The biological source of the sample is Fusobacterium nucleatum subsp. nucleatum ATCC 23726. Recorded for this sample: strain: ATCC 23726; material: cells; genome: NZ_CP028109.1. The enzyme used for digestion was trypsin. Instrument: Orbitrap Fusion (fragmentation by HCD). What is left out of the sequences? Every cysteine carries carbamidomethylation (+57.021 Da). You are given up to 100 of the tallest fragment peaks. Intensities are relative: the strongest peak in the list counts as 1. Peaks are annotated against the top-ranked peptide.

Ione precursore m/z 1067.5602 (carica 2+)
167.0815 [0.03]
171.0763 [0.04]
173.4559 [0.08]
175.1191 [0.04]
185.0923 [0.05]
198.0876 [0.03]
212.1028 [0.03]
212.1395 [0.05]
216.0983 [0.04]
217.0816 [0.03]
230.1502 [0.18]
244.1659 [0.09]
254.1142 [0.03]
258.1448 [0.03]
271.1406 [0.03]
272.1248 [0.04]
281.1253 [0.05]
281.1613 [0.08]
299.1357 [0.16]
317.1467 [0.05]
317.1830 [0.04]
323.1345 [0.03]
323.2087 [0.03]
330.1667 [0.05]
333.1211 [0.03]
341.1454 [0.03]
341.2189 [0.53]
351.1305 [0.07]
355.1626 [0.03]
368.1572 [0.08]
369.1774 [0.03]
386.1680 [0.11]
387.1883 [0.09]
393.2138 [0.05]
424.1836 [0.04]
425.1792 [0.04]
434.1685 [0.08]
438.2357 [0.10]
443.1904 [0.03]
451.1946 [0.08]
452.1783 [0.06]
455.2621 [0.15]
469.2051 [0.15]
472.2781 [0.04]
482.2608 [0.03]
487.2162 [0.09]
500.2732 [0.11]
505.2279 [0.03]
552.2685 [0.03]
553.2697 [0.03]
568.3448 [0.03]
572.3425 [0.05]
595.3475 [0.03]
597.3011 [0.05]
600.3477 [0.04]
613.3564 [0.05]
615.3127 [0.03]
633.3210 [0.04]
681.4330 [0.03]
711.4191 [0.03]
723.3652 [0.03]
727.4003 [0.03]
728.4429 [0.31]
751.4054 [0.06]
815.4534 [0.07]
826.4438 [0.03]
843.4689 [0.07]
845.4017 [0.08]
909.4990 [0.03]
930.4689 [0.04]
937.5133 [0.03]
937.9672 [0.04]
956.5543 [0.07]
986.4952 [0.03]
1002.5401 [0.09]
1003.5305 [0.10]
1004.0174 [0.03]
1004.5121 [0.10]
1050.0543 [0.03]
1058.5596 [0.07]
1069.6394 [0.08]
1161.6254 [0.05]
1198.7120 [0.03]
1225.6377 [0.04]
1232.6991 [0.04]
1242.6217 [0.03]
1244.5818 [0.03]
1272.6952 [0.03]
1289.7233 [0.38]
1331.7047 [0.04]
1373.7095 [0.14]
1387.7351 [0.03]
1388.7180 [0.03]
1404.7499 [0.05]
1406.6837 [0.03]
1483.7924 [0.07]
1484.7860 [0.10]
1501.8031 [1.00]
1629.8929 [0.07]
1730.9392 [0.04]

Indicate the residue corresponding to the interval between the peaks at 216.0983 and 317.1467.
The gap amounts to 101.0484; the matching residue is threonine (T) at residue mass 101.0477.

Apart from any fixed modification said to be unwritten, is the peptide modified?
Modifications to report: none.

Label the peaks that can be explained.
167.0815: int(PS-H2O)
185.0923: int(PS)
198.0876: b3-H2O
212.1395: int(TK-H2O)
216.0983: b3
230.1502: int(TK)
299.1357: b4-H2O
317.1467: b4
317.1830: int(STK)
386.1680: b5-H2O
487.2162: b6-H2O
505.2279: b6
572.3425: y5
615.3127: b7-H2O
633.3210: b7
711.4191: y6-NH3
728.4429: y6
751.4054: y13 2+
815.4534: y14 2+
826.4438: y7-NH3
843.4689: y7
845.4017: b9
909.4990: y16 2+
937.9672: b18 2+
956.5543: y8
1058.5596: precursor-H2O 2+
1069.6394: y9
1232.6991: y10
1272.6952: y11-NH3
1289.7233: y11
1387.7351: y12-NH3
1404.7499: y12
1406.6837: b14
1483.7924: y13-H2O
1484.7860: y13-NH3
1501.8031: y13
1629.8929: y14
1730.9392: y15

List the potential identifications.
GGTTSTKPDGYLLDRPSQLK [confident]